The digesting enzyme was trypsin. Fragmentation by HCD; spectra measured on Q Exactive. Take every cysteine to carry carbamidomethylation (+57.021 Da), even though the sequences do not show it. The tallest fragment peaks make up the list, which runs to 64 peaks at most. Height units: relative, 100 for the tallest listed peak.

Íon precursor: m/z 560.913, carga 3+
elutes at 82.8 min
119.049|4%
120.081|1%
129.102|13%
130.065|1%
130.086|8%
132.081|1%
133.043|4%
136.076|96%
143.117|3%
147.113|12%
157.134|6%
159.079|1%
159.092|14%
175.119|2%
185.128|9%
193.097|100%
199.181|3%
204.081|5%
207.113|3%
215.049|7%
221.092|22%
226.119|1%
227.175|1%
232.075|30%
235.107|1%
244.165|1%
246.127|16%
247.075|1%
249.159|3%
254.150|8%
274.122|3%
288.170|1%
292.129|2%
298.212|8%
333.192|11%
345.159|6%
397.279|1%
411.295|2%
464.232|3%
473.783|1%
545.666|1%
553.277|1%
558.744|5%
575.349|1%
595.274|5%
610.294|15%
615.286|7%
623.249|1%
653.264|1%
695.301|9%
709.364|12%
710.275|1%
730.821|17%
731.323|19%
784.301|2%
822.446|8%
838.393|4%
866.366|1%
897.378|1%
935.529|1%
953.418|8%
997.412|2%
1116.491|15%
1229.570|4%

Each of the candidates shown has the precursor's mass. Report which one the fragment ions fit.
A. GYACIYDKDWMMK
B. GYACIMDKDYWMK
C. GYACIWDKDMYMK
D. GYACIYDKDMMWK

D, GYACIYDKDMMWK.

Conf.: 99%
Peak identities:
- y1-H2O, 129.102
- y1-NH3, 130.086
- immonium C(cam), 133.043
- immonium Y, 136.076
- y1, 147.113
- immonium W, 159.092
- a2, 193.097
- internal AC-CO, 204.081
- internal YA-CO, 207.113
- b2, 221.092
- internal AC, 232.075
- internal YA, 235.107
- internal DM, 247.075
- b3-H2O, 274.122
- b3, 292.129
- y2, 333.192
- internal ACI, 345.159
- y3, 464.232
- y8^2, 558.744
- y4, 595.274
- y9^2, 615.286
- y10^2, 695.301
- y11^2, 730.821
- y11^2 13C, 731.323
- y6, 838.393
- y7, 953.418
- y8, 1116.491
- y9, 1229.570